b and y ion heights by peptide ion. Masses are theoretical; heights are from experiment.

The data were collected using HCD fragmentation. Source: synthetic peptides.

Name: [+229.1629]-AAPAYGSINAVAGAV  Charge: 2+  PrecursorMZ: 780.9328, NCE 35
118.09;9 y1
189.12;14 y2
246.14;3 y3
301.21;11 b1
317.18;6 y4
372.24;34 b2
540.33;71 b4
703.40;49 b5
760.42;43 b6
847.45;100 b7
960.54;29 b8
1074.58;20 b9
1145.62;20 b10
1244.68;6 b11

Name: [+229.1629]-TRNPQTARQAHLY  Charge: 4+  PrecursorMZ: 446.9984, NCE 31
182.08;8 y1
244.16;1 b2 2+
295.17;5 y2
301.18;3 b3 2+
385.56;1 b8 3+
428.24;2 b9 3+
451.92;8 b10 3+
497.61;100 b11 3+
535.30;12 b12 3+
677.38;3 b10 2+
745.91;3 b11 2+

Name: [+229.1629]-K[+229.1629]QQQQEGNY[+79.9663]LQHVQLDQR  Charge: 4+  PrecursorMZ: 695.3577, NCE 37
175.12;14 y1
294.22;2 b1 2+
303.18;100 y2
358.25;5 b2 2+
418.20;6 y3
422.28;7 b3 2+
448.24;15 y7 2+
486.31;10 b4 2+
531.29;8 y4
550.33;13 b5 2+
587.43;2 b1
614.86;16 b6 2+
643.37;10 b7 2+
659.35;47 y5
674.34;17 b12 3+
700.39;42 b8 2+
707.36;6 b13 3+
750.05;7 b14 3+
758.42;32 y6
775.86;2 y12 2+
787.74;2 b15 3+
821.90;34 b9 2+
826.08;17 b16 3+
878.45;20 b10 2+
895.47;17 y7
942.47;23 b11 2+
1023.53;7 y8

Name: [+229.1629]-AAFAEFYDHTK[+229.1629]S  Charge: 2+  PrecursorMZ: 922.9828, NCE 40
301.21;99 b1
372.24;100 b2
463.31;39 y2
519.31;70 b3
564.36;42 y3
590.35;48 b4
701.41;51 y4
719.39;73 b5
816.44;12 y5
866.46;28 b6
979.50;8 y6
1029.52;8 b7
1126.57;7 y7
1144.55;40 b8
1255.62;2 y8
1281.61;5 b9
1326.65;3 y9
1382.66;2 b10

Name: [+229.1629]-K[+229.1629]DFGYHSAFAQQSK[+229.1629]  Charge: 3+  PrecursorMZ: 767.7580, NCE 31
351.73;35 b2 2+
376.28;54 y1
425.27;8 b3 2+
453.78;12 b4 2+
463.31;72 y2
535.31;35 b5 2+
591.37;65 y3
603.84;93 b6 2+
616.83;17 y9 2+
647.35;92 b7 2+
682.87;89 b8 2+
702.46;37 b2
719.42;73 y4
756.41;100 b9 2+
790.46;90 y5
791.92;64 b10 2+
855.95;43 b11 2+
919.98;23 b12 2+
937.53;71 y6
1008.57;52 y7
1069.61;31 b5
1095.60;58 y8

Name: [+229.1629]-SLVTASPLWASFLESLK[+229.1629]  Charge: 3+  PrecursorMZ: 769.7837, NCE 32
317.20;3 b1
376.28;91 y1
430.29;3 b2
489.36;39 y2
529.35;13 b3
576.39;67 y3
630.40;9 b4
655.37;2 y9 2+
701.44;20 b5
705.43;73 y4
788.47;65 b6
818.52;49 y5
965.59;19 y6
998.61;100 b8
1052.62;24 y7
1123.66;13 y8
1184.69;9 b9
1255.72;9 b10
1342.76;5 b11